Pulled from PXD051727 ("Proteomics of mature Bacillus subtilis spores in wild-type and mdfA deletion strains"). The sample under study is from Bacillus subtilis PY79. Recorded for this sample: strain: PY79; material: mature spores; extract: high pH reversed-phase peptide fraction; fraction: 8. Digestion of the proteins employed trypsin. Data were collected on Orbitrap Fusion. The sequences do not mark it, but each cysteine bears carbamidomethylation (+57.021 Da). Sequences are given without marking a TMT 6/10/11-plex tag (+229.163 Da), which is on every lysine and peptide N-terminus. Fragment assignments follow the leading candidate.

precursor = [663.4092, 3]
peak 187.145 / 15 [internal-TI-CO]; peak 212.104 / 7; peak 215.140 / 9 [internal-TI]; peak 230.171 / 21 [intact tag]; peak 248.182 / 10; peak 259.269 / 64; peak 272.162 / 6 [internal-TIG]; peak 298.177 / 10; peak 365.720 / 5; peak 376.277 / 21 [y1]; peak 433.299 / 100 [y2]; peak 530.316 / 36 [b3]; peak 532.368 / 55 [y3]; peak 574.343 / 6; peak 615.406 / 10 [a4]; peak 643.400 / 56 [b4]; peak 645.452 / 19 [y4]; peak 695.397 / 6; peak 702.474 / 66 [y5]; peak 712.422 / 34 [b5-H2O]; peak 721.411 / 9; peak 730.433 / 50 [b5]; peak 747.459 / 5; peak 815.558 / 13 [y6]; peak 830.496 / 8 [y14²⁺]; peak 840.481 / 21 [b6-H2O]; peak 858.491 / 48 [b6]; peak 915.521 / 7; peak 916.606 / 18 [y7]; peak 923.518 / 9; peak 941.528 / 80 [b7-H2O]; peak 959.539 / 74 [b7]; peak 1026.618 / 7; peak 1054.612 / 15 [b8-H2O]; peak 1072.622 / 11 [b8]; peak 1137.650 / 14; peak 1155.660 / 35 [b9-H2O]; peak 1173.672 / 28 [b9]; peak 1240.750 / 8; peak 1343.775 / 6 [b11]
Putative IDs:
* VSNLSQTITIGLVGK | confident
PTMs: only the fixed ones
Chemical formula: C83[13C]8H160N20[15N]2O26
Mass error: -1.3 ppm
Bonds covered: 13 of 14
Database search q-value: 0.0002
From protein: CTP synthase (pyrG, P13242)
Location: 284-298
Organism: Bacillus subtilis